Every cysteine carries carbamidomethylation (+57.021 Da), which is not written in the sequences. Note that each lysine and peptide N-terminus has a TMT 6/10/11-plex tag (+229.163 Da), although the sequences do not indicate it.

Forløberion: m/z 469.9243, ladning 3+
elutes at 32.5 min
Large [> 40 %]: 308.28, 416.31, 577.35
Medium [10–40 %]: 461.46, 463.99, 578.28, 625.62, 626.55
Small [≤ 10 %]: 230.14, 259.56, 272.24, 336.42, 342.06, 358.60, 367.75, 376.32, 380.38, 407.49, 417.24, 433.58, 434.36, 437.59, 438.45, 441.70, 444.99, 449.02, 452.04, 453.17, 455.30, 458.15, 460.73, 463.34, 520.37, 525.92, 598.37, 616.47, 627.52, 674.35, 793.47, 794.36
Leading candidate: GRGDTDGGSK
Probability: 0.99
Also possible: none close
Modifications: only the fixed ones | Calculated monoisotopic mass: 1406.7520 Da | Bond coverage: 5 of 9 | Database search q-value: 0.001 | Measured neutral mass: 1406.751 Da
Assignments: 376.32 y1, 463.34 y2, 520.37 y3, 577.35 y4, 793.47 y6, 308.28 b4++, 416.31 b6++, 444.99 b7++, 598.37 b4-NH3, 463.99 parent-H2O+++, 578.28 y4 isotope, 794.36 y6 isotope

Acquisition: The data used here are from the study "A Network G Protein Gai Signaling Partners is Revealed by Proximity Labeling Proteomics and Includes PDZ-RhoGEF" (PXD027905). The sample was prepared from Homo sapiens. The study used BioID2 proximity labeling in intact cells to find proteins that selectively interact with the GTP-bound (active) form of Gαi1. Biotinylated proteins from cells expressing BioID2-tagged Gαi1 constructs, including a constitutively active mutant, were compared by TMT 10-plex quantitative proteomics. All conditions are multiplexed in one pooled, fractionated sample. Reduction with DTT, chloroacetamide alkylation, trypsin digestion, C18 desalting, TMT10plex labeling, pooled, high-pH reversed-phase fractionation into 8 fractions; nano-LC C18 50 cm, Orbitrap Fusion, multinotch SPS-MS3 quantitation. The proteins had been digested by trypsin. Instrument: Orbitrap Fusion, CID. Fragment masses are of low resolution, good to about 0.5 m/z.